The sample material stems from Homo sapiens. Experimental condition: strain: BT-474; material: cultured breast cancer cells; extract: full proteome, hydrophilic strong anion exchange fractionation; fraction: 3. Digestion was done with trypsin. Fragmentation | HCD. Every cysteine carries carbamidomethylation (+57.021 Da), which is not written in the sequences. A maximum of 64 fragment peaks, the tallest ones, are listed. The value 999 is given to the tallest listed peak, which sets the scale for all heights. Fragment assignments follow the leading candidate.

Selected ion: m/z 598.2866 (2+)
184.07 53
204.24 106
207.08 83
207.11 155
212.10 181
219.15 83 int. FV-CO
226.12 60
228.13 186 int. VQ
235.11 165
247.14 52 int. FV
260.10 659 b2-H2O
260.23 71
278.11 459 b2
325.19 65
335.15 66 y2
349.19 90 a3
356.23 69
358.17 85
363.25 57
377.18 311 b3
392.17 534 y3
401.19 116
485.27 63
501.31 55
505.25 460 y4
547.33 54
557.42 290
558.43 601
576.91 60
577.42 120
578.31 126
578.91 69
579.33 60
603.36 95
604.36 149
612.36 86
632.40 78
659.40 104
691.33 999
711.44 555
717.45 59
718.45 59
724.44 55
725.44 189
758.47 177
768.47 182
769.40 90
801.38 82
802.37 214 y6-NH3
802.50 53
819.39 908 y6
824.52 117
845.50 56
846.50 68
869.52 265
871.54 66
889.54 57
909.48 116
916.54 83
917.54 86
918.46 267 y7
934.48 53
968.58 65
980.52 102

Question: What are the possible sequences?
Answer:
#1 (carb)-SFVQWLGCR - confident, 99%

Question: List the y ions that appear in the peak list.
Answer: y2, y3, y4, y6 and y7.

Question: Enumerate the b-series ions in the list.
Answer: b2 and b3.